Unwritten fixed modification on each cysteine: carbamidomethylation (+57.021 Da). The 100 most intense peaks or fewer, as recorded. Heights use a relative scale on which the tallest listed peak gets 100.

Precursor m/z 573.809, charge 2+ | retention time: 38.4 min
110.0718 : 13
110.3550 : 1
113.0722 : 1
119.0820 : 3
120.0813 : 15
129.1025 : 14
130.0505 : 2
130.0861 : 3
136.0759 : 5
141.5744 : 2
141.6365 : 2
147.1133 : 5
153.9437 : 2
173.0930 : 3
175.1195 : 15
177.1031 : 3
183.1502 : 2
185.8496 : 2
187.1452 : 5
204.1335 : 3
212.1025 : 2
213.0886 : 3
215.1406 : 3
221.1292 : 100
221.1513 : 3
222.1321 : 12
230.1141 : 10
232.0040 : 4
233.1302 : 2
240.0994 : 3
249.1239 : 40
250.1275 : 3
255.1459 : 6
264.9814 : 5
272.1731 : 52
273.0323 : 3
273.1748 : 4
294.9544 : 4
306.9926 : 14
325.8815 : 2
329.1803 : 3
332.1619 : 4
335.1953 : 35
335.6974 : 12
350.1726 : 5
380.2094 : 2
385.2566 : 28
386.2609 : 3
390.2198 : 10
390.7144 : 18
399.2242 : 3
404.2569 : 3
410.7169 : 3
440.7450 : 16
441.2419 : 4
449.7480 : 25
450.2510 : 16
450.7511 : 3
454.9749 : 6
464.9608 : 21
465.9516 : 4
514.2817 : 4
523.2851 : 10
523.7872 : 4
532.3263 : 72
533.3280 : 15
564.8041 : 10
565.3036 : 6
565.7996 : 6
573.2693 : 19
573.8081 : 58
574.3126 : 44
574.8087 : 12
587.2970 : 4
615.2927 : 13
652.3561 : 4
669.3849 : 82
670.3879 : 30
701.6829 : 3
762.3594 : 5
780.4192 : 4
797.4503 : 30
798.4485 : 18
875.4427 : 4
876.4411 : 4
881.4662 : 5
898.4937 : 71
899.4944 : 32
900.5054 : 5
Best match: TFTQHFIPR - 99%
Modified residues: none
Chemical formula: C54H79N15O13
Intensity explained: 83%
Backbone bonds with an ion: 8 of 8
Protein match: Calcium-binding and coiled-coil domain-containing protein 2 (CALCOCO2, Q13137)
Residues: 43-51
Taxon: Homo sapiens
Neutral mass: 1145.603 Da
Order taken from the database: none
Peak identities: 221.13 a(2), 669.38 y(5), 532.33 y(4), 898.49 y(7), 573.81 p++, 272.17 y(2), 574.31 p++ 13C, 249.12 b(2), 335.20 y(5)++, 899.49 y(7) 13C, 670.39 y(5) 13C, 797.45 y(6), 385.26 y(3), 449.75 y(7)++, 390.71 y(6)-NH3++, 798.45 y(6) 13C, 440.75 y(7)-H2O++, 450.25 y(7)++ 13C, 533.33 y(4) 13C, 175.12 y(1), 120.08 imm(F), 615.29 b(5), 110.07 imm(H), 335.70 y(5)++ 13C, 222.13 a(2) 13C, 564.80 p-H2O++, 230.11 int TQ, 523.29 y(8)++, 255.15 y(2)-NH3, 565.30 p-H2O++ 13C, 762.36 b(6), 881.47 y(7)-NH3, 900.51 y(7) 13C2, 350.17 b(3), 875.44 b(7), 780.42 y(6)-NH3, 332.16 b(3)-H2O, 273.17 y(2) 13C, 523.79 y(8)++ 13C, 652.36 y(5)-NH3, 514.28 y(8)-H2O++, 876.44 b(7) 13C, 587.30 a(5), 450.75 y(7)++ 13C2, 250.13 b(2) 13C, 399.22 y(6)++, 386.26 y(3) 13C, 212.10 int TQ-H2O

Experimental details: This sample is of Homo sapiens origin. Precursor fragmentation: HCD.